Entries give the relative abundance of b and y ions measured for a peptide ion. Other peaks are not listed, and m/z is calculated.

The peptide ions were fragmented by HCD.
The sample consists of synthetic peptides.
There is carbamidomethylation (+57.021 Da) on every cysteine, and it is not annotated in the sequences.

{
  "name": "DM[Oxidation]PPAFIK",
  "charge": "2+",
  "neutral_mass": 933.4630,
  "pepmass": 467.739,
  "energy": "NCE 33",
  "data": [[147.113, 21, "y1"], [260.197, 5, "y2"], [263.070, 16, "b2"], [288.181, 3, "y5 2+"], [336.708, 11, "y6 2+"], [407.265, 4, "y3"], [478.302, 6, "y4"], [575.355, 23, "y5"], [672.408, 100, "y6"]]
}

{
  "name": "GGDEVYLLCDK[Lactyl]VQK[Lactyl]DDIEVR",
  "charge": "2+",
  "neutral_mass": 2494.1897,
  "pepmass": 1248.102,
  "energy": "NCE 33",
  "data": [[175.119, 100, "y1"], [274.187, 62, "y2"], [359.120, 40, "b4"], [516.314, 92, "y4"], [631.341, 97, "y5"], [946.484, 44, "y7"], [1074.543, 66, "y8"], [1373.727, 62, "y10"], [1488.754, 48, "y11"]]
}

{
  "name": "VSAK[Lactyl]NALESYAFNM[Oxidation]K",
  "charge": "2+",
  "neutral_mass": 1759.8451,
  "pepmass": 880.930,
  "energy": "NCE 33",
  "data": [[147.113, 54, "y1"], [187.108, 25, "b2"], [258.145, 8, "b3"], [294.148, 57, "y2"], [408.191, 85, "y3"], [555.260, 73, "y4"], [626.297, 80, "y5"], [677.338, 87, "b12 2+"], [789.360, 41, "y6"], [1005.435, 100, "y8"], [1118.519, 38, "y9"], [1503.715, 13, "y12"]]
}

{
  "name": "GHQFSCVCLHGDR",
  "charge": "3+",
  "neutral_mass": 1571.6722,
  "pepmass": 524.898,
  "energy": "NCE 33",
  "data": [[175.119, 26, "y1"], [195.088, 100, "b2"], [242.617, 18, "y4 2+"], [290.146, 3, "y2"], [299.159, 3, "y5 2+"], [323.146, 22, "b3"], [347.167, 45, "y3"], [359.142, 2, "b6 2+"], [379.174, 9, "y6 2+"], [408.677, 1, "b7 2+"], [428.708, 3, "y7 2+"], [470.215, 5, "b4"], [484.226, 68, "y4"], [508.724, 12, "y8 2+"], [552.240, 20, "y9 2+"], [557.247, 4, "b5"], [597.310, 36, "y5"], [625.774, 18, "y10 2+"], [689.803, 4, "y11 2+"], [717.277, 11, "b6"], [757.341, 62, "y6"], [758.333, 21, "y12 2+"], [816.346, 8, "b7"], [856.409, 21, "y7"], [976.376, 4, "b8"], [1016.440, 11, "y8"], [1089.460, 2, "b9"], [1103.472, 27, "y9"], [1250.541, 3, "y10"]]
}

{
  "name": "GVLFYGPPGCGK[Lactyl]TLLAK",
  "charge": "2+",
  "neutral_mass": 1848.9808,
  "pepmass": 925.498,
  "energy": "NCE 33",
  "data": [[147.113, 11, "y1"], [157.097, 19, "b2"], [218.150, 21, "y2"], [270.181, 90, "b3"], [331.234, 10, "y3"], [417.250, 15, "b4"], [444.318, 5, "y4"], [545.366, 12, "y5"], [580.313, 2, "b5"], [635.845, 82, "y12 2+"], [637.334, 3, "b6"], [745.482, 3, "y6"], [802.503, 12, "y7"], [1019.555, 6, "y9"], [1105.514, 2, "b11"], [1270.682, 100, "y12"]]
}

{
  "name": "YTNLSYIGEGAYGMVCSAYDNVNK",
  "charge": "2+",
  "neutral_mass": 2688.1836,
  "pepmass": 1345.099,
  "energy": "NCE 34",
  "data": [[147.113, 16, "y1"], [261.156, 87, "y2"], [265.118, 42, "b2"], [360.224, 20, "y3"], [379.161, 100, "b3"], [474.267, 76, "y4"], [492.245, 29, "b4"], [579.277, 25, "b5"], [589.294, 69, "y5"], [679.297, 13, "y12 2+"], [742.341, 12, "b6"], [752.357, 63, "y6"], [823.394, 32, "y7"], [910.427, 32, "y8"], [1070.457, 43, "y9"], [1169.526, 26, "y10"], [1169.547, 26, "b11"], [1357.588, 19, "y12"], [1648.709, 8, "y15"], [1779.772, 9, "b16"]]
}

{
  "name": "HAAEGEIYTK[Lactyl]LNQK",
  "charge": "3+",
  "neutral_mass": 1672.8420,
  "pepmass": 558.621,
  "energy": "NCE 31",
  "data": [[138.089, 1, "y2 2+"], [147.113, 53, "y1"], [195.111, 1, "y3 2+"], [205.095, 2, "b4 2+"], [209.103, 17, "b2"], [275.171, 6, "y2"], [280.140, 11, "b3"], [351.711, 1, "y5 2+"], [389.214, 29, "y3"], [402.235, 22, "y6 2+"], [409.183, 10, "b4"], [466.204, 4, "b5"], [483.766, 12, "y7 2+"], [486.725, 2, "b9 2+"], [502.298, 35, "y4"], [595.247, 100, "b6"], [700.346, 8, "b12 2+"], [702.414, 30, "y5"], [708.331, 49, "b7"], [764.376, 1, "b13 2+"], [803.462, 33, "y6"], [966.525, 11, "y7"], [1172.558, 1, "b10"]]
}

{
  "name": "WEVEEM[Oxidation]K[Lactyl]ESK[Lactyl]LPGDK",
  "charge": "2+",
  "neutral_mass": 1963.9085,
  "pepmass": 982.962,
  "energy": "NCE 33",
  "data": [[147.113, 10, "y1"], [316.129, 33, "b2"], [319.161, 12, "y3"], [416.214, 100, "y4"], [529.298, 13, "y5"], [1550.725, 11, "y12"]]
}

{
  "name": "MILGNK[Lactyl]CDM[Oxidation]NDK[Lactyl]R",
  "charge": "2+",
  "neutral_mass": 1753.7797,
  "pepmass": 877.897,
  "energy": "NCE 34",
  "data": [[175.119, 100, "y1"], [245.132, 69, "b2"], [358.216, 11, "b3"], [375.235, 92, "y2"], [490.262, 15, "y3"], [604.305, 15, "y4"], [699.293, 4, "y10 2+"], [729.396, 63, "b6"], [751.340, 24, "y5"], [866.367, 40, "y6"], [1151.489, 8, "b9"], [1397.578, 11, "y10"]]
}